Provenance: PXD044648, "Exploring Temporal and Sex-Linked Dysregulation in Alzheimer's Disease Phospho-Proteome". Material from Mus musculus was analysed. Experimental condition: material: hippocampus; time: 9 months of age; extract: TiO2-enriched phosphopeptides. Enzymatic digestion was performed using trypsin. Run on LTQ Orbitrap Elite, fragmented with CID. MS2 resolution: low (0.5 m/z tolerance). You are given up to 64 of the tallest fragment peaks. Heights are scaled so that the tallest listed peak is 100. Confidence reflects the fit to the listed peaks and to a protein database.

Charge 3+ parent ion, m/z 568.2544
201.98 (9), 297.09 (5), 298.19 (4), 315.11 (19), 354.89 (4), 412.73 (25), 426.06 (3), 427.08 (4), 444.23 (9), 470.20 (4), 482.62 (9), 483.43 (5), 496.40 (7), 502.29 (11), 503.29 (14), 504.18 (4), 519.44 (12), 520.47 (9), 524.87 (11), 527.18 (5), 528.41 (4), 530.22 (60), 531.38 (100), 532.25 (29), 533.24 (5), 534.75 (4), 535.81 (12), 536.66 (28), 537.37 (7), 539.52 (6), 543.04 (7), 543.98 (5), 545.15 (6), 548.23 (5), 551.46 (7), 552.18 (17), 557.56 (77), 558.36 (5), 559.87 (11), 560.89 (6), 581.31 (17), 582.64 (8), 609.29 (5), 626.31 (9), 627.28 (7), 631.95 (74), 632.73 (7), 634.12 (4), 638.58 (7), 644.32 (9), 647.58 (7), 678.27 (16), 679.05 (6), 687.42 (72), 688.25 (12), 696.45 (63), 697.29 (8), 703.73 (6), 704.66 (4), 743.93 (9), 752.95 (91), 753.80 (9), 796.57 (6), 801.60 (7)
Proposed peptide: [Acetyl]-MAAAGS[Phospho]GGAGGPGPGPRGR 0.50
Fragment ions:
687.42,b17-H3PO4++
696.45,y7+
581.31,b14++ or y14-H3PO4++
535.81,precursor-H3PO4+++
444.23,b5+
697.29,y7+ iso1